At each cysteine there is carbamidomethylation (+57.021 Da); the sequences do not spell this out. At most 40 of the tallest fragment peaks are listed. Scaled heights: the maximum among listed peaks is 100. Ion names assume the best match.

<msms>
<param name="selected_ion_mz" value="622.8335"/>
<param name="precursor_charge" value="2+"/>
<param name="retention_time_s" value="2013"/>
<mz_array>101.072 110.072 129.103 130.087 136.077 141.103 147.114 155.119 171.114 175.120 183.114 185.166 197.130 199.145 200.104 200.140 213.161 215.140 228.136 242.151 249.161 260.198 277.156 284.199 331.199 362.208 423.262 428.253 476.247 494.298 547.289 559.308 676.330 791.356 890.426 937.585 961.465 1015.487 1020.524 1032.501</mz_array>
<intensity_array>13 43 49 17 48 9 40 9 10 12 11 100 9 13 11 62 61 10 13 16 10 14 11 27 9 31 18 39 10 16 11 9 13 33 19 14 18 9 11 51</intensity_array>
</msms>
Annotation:
- y1, 147.114
- y3, 362.208
- y4, 476.247
- y5, 547.289
- y6, 676.330
- y7, 791.356
- y8, 890.426
- y9, 961.465
- y10, 1032.501
- b2, 213.161
- b3, 284.199
- y1-18, 129.103
- y1-17, 130.087
- a2, 185.166
- int VA, 171.114
- int VAA, 242.151
- Imm-Q, 101.072
Suggested sequence: IVAAVDEANSQK
Reliability: near certain
Modified residues: none
Molecular formula: C52H89N15O20
Calculated monoisotopic mass: 1243.6408 Da
Mass error: +9.3 ppm
Explained intensity: 56%
Bonds covered: 9 of 11
Protein match: Clathrin-associated protein AP-3 complex component APS3 (APS3, Q59QC5)
Residues: 138-149
Measured neutral mass: 1243.652 Da

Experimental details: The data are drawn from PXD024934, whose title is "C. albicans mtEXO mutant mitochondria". The biological source of the sample is Candida albicans. Experimental condition: material: isolated mitochondria; extract: FASP trypsin digest. Cleavage enzyme: trypsin. The spectra come from LTQ Orbitrap Elite, and fragmentation was by HCD.